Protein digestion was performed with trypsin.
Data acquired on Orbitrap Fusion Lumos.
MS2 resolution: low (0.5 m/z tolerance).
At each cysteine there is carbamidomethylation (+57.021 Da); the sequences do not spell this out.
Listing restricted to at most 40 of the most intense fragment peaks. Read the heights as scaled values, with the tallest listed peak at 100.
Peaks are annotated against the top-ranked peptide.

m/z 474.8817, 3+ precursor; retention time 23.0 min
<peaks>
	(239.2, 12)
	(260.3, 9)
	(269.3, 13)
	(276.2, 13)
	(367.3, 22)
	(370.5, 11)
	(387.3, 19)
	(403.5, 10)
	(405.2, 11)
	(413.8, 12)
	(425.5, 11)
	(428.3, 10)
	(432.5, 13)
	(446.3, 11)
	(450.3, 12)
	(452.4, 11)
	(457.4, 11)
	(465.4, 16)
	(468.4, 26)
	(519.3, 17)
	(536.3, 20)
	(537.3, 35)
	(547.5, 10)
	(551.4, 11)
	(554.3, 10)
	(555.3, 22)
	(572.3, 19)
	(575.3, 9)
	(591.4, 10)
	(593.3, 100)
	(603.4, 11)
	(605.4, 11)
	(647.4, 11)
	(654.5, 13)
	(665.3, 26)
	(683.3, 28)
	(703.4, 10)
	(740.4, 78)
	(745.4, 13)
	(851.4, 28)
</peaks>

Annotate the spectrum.
593.3 -> y5; 740.4 -> y6; 537.3 -> b5-18; 683.3 -> b6; 851.4 -> y7-17; 468.4 -> b4; 665.3 -> b6-18; 555.3 -> b5; 367.3 -> b3; 536.3 -> y4; 387.3 -> y3-18; 276.2 -> y2; 239.2 -> b2; 450.3 -> b4-18; 405.2 -> y3; 575.3 -> y5-18

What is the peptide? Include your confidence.
1) THQTSQFGMEEK (firm, 99%)

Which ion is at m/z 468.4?
The ion b4 gives the peak at m/z 468.4; it corresponds to the first 4 residues (THQT), charge 1+.

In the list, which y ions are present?
y2, y3, y4, y5 and y6.